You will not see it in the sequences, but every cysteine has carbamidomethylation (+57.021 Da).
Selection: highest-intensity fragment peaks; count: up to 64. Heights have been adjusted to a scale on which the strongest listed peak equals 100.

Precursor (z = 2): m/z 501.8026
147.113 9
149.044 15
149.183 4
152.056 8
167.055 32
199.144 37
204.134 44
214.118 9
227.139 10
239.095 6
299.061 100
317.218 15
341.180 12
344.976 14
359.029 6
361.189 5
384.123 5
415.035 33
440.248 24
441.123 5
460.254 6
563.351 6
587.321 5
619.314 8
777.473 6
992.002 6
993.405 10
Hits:
* (+26.02)-ISNVFVIGK, 0.90
Monoisotopic mass: 1001.5910 Da
Precursor mass error: -0.3 ppm
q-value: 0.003
Protein match: Small ribosomal subunit protein eS4 (rps-4, Q9N3X2)
Residues: 221-229
Species: Caenorhabditis elegans
Measured neutral mass: 1001.591 Da
Order not shown by the fragments: I1-S2
Labelled peaks:
- 147.113: y1
- 199.144: a2
- 204.134: y2
- 227.139: b2
- 317.218: y3
- 341.180: b3
- 361.189: int NVF
- 440.248: b4
- 460.254: int NVFV
- 563.351: y5
- 587.321: b5

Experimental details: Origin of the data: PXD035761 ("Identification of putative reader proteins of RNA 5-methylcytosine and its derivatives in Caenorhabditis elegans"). This one is from Caenorhabditis elegans. Conditions of this sample: material: whole worm lysate, RNA bait pulldown; time: gravid adult; medium: NGM plates with E. coli HB101. enzyme=trypsin. The instrument used was Q Exactive. Peaks come from MaxQuant's processed lists, in which most multiply charged fragments are given as 1+.